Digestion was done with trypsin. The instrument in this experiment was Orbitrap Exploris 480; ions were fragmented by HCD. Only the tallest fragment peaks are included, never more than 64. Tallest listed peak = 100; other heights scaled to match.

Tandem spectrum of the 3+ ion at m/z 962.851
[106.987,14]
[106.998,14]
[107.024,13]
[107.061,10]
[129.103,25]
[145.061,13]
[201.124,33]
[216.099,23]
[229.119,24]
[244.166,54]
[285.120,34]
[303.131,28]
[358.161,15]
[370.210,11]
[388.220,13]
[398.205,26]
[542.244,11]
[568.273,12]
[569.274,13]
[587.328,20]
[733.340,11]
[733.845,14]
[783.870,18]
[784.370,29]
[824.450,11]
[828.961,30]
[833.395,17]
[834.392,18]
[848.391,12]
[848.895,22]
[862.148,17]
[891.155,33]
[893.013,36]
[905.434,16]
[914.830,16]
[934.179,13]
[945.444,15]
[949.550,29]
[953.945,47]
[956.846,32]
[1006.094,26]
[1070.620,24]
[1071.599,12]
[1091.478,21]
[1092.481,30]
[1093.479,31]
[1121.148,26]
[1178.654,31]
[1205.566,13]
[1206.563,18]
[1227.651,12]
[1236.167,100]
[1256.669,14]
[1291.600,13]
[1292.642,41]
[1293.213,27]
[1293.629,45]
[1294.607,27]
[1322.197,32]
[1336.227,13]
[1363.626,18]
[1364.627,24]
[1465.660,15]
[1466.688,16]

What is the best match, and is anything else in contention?
* SGASIDDTELIKGVLVDKERVSAQMPK 99%

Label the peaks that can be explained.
{"244.166": "y2", "587.328": "y10++", "828.961": "y15++", "893.013": "y16++", "949.550": "y17++", "1006.094": "y18++", "1070.620": "y19++", "1121.148": "y20++", "1178.654": "y21++", "1236.167": "y22++", "1336.227": "y24++", "891.155": "y24+++", "914.830": "y25+++", "145.061": "b2", "216.099": "b3", "303.131": "b4", "1256.669": "b24++", "1322.197": "b25++", "129.103": "y1-H2O", "1227.651": "y22-NH3++", "285.120": "b4-H2O", "398.205": "b5-H2O", "956.846": "precursor-H2O+++", "201.124": "int SI", "229.119": "int ID"}